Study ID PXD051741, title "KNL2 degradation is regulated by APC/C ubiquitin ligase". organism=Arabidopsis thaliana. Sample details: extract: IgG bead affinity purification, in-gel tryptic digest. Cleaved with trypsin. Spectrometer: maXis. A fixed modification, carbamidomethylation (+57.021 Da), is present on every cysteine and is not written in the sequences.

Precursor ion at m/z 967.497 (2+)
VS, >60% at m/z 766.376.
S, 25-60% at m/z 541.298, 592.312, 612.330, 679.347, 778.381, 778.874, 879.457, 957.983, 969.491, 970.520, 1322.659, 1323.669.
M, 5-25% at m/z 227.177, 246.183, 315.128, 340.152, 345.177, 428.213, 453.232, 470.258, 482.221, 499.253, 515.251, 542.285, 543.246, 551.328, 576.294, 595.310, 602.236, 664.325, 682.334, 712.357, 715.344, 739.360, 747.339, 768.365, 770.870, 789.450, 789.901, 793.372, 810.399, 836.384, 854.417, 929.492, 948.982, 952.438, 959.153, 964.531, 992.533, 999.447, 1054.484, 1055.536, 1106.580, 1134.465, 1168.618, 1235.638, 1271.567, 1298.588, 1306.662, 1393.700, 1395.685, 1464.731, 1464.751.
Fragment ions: 766.376 (y7+), 541.298 (b5+), 879.457 (y8+), 612.330 (b6+), 679.347 (y6+), 592.312 (y5+), 1322.659 (y12+), 992.533 (y9+), 1055.536 (b10+), 1106.580 (y10+), 1393.700 (y13+), 428.213 (internal-LNEA), 1464.731 (y14+), 315.128 (internal-NEA), 1168.618 (b11+), 1235.638 (y11+), 227.177 (b2+), 595.310 (b6-NH3+), 810.399 (b8-H2O+), 470.258 (b4+), 246.183 (y2+), 453.232 (b4-NH3+), 682.334 (b7-NH3+), 854.417 (y16++)
Best candidate: LLNEAASENLISSSQMVK
Match confidence: almost certain
PTMs: none; Elemental formula: C81H140N22O30S; Calculated monoisotopic mass: 1932.9826 Da; Backbone bonds with an ion: 12 of 17; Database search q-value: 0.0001; Order taken from the database: N3-E4, S14-M16, V17-K18